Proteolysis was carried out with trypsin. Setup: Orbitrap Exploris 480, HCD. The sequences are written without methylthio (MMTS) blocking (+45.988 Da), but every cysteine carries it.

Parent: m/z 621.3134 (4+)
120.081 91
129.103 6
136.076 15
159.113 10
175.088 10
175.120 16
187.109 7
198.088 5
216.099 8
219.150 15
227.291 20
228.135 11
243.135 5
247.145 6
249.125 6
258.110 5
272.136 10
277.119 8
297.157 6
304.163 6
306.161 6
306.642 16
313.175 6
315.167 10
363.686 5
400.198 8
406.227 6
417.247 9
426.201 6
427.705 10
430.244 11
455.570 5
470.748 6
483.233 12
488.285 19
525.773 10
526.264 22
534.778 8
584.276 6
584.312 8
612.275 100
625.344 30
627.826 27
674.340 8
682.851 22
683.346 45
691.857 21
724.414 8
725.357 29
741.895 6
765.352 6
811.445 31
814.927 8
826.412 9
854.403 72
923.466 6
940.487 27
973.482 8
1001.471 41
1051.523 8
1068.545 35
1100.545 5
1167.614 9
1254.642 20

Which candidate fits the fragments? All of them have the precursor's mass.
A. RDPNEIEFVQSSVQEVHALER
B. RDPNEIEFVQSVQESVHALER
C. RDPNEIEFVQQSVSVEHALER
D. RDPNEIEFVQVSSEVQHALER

Candidate B, RDPNEIEFVQSVQESVHALER. Matching b and y ions: 22 for A, 28 for B, 21 for C and 21 for D.

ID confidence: 99%
Peaks accounted for:
mz,ion
175.120,y1
304.163,y2
417.247,y3
488.285,y4
625.344,y5
313.175,y5++
724.414,y6
811.445,y7
406.227,y7++
940.487,y8
470.748,y8++
1068.545,y9
534.778,y9++
1167.614,y10
584.312,y10++
1254.642,y11
627.826,y11++
691.857,y12++
814.927,y14++
272.136,b2
483.233,b4
612.275,b5
306.642,b5++
725.357,b6
854.403,b7
427.705,b7++
1001.471,b8
1100.545,b9
923.466,y8-NH3
1051.523,y9-NH3
525.773,y9-H2O++
526.264,y9-NH3++
682.851,y12-H2O++
683.346,y12-NH3++
826.412,a7
973.482,a8
159.113,internal SV-CO
187.109,internal SV
198.088,internal QS-H2O
216.099,internal QS
219.150,internal FV-CO
228.135,internal VQ
243.135,internal EI
247.145,internal FV
249.125,internal EF-CO
258.110,internal QE
277.119,internal EF
297.157,internal VQS-H2O
315.167,internal VQS
120.081,imm. F